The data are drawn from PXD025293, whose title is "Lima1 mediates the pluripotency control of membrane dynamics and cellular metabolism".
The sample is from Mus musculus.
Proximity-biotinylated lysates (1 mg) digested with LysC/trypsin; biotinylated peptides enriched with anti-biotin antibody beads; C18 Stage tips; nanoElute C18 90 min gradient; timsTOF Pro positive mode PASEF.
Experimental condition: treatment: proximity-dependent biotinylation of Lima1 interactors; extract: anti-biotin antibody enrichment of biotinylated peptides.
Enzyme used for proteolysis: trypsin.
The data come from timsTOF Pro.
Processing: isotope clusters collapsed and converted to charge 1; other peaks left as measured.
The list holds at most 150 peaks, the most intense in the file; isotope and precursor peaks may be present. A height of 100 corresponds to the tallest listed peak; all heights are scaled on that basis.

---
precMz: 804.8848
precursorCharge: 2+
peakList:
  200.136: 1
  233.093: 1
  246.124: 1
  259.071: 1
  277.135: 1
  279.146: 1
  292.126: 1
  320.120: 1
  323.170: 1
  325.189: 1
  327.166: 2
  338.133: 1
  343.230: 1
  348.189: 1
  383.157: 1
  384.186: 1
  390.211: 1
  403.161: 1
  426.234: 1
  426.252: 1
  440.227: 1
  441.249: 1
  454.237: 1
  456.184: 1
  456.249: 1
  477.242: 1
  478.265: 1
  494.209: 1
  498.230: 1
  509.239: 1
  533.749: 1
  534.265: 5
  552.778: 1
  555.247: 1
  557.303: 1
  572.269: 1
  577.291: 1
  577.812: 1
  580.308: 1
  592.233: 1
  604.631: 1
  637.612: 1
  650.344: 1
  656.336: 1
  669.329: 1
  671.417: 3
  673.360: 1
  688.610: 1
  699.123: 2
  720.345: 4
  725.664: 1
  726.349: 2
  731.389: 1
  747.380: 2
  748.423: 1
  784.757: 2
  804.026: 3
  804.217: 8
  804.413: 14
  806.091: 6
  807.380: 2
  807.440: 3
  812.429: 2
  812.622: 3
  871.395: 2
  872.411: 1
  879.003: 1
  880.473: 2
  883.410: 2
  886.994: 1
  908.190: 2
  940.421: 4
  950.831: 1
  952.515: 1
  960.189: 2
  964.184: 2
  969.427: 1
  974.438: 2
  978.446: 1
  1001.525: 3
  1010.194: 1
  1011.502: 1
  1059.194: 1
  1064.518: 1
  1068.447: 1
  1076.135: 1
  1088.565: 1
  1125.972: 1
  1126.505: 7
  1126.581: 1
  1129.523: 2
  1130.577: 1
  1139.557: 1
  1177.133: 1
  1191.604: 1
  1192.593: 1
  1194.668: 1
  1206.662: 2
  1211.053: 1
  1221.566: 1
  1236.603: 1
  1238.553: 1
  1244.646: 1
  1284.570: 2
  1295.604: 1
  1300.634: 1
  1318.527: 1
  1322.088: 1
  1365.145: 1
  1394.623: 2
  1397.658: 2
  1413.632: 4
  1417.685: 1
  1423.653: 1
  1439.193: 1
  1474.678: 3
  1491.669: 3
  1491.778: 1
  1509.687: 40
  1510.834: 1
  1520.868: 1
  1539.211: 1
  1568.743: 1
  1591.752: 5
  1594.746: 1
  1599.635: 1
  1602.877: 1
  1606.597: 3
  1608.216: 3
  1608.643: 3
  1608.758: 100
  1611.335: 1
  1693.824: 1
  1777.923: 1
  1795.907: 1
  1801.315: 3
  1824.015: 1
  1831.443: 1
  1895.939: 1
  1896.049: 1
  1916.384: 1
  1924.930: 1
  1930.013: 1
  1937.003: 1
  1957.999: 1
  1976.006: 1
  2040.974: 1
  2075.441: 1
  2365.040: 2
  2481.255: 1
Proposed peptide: VPQTGWGYWGSWGK
Assignment confidence: 0.99
Modifications: none
Chemical formula: C78H101N19O19
Explained intensity: 49%
Backbone bonds with an ion: 10 of 13
Peptide ends: one end was not made by the enzyme
Residues whose order the peaks leave open: P2-Q3, W12-K14
Peak assignments: 325.189 (b3+), 327.166 (int(PQT)), 384.186 (int(PQTG)), 390.211 (y3+), 426.234 (b4+), 477.242 (y4+), 534.265 (y5+), 555.247 (y9-NH3++), 669.329 (b6+), 720.345 (y6+), 726.349 (b7+), 871.395 (b8-H2O+), 883.410 (y7+), 940.421 (y8+), 1126.505 (y9+), 1284.570 (y11+), 1394.623 (y12-H2O+), 1491.669 (y13-H2O+), 1509.687 (y13+), 1608.758 (parent+)